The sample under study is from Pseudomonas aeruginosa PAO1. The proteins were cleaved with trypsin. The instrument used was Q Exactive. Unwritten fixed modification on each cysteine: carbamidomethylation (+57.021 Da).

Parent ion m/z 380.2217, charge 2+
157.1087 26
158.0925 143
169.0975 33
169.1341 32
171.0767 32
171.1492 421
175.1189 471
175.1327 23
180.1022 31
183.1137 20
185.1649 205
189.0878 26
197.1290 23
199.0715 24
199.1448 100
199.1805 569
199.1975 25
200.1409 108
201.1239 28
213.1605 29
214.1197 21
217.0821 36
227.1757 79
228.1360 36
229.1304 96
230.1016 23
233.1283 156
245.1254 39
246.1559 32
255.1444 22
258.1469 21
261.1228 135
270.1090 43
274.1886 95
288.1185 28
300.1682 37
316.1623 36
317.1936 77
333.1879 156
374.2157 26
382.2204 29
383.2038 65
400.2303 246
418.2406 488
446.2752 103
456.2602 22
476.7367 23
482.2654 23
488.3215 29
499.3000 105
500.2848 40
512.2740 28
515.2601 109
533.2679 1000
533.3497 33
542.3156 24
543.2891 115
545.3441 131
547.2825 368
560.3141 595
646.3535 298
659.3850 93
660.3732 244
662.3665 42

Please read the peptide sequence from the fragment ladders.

Precursor neutral mass is 758.429 Da (m/z 380.2217, charge state 2+).

Take water plus a proton (19.018) as the start and read the y series from the C-terminus:
y1 175.1189: +156.1011 = R
y2 246.1559: +71.0370 = A
y3 317.1936: +71.0377 = A
y4 418.2406: +101.0470 = T
y5 533.2679: +115.0273 = D
y6 646.3535: +113.0856 = L/I
Whole peptide (MH+) minus the last y ion: 113.08 = L/I

For the matched peptide, LLDTAAR, the calculated mass is 758.429 Da. The mass differences alone cannot distinguish L from I.

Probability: 99%
Labelled peaks: 533.2679 (y5), 199.1805 (a2), 418.2406 (y4), 175.1189 (y1), 646.3535 (y6), 400.2303 (y4-H2O), 158.0925 (y1-NH3), 515.2601 (y5-H2O), 229.1304 (y2-NH3), 227.1757 (b2), 317.1936 (y3), 270.1090 (int(DTA-H2O)), 300.1682 (y3-NH3), 217.0821 (int(DT)), 246.1559 (y2), 288.1185 (int(DTA)), 157.1087 (y1-H2O), 189.0878 (int(DT-CO)), 199.0715 (int(DT-H2O))